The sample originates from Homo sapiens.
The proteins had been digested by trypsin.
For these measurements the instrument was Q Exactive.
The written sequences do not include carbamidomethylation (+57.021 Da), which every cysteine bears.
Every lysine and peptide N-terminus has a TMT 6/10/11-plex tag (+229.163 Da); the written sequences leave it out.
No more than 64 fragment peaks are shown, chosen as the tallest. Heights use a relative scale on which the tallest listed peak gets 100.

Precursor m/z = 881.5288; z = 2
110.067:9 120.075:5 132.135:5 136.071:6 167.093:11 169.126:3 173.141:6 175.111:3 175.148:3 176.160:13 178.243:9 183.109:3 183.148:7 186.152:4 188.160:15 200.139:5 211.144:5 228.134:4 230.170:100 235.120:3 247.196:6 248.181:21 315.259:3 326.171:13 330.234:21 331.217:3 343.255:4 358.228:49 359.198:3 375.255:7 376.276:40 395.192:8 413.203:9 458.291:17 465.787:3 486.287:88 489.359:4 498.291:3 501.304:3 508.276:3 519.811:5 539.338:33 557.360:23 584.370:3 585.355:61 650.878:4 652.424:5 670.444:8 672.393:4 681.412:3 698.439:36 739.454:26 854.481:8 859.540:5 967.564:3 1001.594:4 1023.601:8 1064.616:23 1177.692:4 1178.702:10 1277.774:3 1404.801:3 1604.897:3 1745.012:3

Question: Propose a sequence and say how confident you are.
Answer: QQVLPLDSIYK
Assignment confidence: 0.99

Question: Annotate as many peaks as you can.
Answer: 183.148 = LP-28 internal | 200.139 = QV-28 internal | 211.144 = LP internal | 228.134 = QV internal | 230.170 = whole tag | 326.171 = PLD internal | 330.234 = a1 | 358.228 = b1 | 376.276 = y1 | 413.203 = PLDS internal | 458.291 = a2 | 486.287 = b2 | 539.338 = y2 | 557.360 = a3 | 585.355 = b3 | 652.424 = y3 | 670.444 = a4 | 681.412 = b4-17 | 698.439 = b4 | 739.454 = y4 | 854.481 = y5 | 967.564 = y6 | 1023.601 = b7 | 1064.616 = y7 | 1177.692 = y8

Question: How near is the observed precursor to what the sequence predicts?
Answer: The calculated m/z equals 881.5294; accordingly, the error equals -0.7 ppm.